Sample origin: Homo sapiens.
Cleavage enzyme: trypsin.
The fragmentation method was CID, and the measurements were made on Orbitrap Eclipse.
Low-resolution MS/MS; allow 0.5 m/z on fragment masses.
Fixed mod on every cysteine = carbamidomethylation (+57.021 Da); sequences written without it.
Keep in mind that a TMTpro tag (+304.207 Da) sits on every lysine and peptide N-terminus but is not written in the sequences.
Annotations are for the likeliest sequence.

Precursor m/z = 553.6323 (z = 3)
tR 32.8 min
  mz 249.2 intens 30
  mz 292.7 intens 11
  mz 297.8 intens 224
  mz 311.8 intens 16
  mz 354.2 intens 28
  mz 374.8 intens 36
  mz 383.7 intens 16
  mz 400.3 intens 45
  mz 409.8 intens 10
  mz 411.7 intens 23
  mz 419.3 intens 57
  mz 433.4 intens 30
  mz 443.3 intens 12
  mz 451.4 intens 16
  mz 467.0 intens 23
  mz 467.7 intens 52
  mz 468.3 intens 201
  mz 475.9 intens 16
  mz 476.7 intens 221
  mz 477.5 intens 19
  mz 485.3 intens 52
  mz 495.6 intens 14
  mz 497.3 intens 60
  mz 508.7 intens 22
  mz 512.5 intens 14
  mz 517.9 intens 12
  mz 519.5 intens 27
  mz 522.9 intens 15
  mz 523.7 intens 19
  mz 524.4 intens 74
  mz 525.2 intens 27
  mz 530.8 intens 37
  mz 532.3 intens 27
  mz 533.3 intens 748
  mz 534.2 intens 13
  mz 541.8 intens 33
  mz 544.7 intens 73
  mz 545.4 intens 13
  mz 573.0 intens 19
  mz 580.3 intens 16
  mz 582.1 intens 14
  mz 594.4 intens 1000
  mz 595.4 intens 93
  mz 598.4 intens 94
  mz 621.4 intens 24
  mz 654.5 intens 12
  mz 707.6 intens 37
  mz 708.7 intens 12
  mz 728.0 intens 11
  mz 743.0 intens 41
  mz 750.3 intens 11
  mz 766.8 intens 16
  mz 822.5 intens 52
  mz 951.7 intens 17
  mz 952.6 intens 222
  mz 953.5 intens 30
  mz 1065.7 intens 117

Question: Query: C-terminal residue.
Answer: Arginine, i.e. R.

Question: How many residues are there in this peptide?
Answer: 13 residues long.

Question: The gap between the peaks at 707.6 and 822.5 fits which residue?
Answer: A residue mass of 115.0, that of aspartate (D), matches the observed gap of 114.9.

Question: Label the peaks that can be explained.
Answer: y3 +PQR = 400.3, y4 +P = 497.3, y4++ = 249.2, y5 +P = 594.4, y5++ = 297.8, y6 +L = 707.6, y6++ = 354.2, y7 +D = 822.5, y10++ +SGA = 519.5, b1 +Y = 468.3, b6++ = 419.3, b7 +D = 952.6, b7++ = 476.7, b8 +L = 1065.7, b8++ = 533.3, b12++ = 743.0, y9-H2O++ = 467.0, b8-H2O++ = 524.4, b10-H2O++ = 621.4, y5 iso1 = 595.4, y6 iso1 = 708.7, b7 iso1 = 953.5

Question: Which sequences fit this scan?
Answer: YPGSGADLPPPQR [near certain]

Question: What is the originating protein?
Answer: BRISC complex subunit Abraxas 2 (ABRAXAS2, Q15018), residues 351 to 363.

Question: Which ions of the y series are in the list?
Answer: y3, y4, y5, y6, y7 and y10.

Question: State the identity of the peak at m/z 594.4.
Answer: m/z 594.4 corresponds to y5, i.e. the last 5 residues (PPPQR), charge 1+.

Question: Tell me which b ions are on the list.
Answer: b1, b6, b7, b8 and b12.